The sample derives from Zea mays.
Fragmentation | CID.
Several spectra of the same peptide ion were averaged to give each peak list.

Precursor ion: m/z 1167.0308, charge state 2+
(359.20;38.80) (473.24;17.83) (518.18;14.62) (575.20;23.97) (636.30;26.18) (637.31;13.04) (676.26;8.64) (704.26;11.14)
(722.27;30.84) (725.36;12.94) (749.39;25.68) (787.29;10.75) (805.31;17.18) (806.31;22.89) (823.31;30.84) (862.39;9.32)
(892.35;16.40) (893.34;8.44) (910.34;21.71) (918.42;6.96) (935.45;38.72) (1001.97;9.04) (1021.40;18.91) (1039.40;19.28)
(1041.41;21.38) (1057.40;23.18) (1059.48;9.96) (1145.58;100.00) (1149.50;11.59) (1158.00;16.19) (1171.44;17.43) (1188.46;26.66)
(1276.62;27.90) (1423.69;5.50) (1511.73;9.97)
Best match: ESDWGFTSFMPLGELYNPSR
Confidence: 0.99
PTMs: none
Calculated monoisotopic mass: 2332.0470 Da
Order not fixed by the main ion series: E1-W4, P11-L12, G13-E14, P18-R20
Assignments: y3 (359.20) | y4 (473.24) | y5 (636.30) | y6 (749.39) | y8 (935.45) | y10 (1145.58) | y11 (1276.62) | y12 (1423.69) | b4 (518.18) | b5 (575.20) | b6 (722.27) | b7 (823.31) | b8 (910.34) | b9 (1057.40) | b10 (1188.46) | y8-17 (918.42) | b6-18 (704.26) | b7-18 (805.31) | b9-18 (1039.40) | precursor-18(2+) (1158.00) | y5 M+1 (637.31)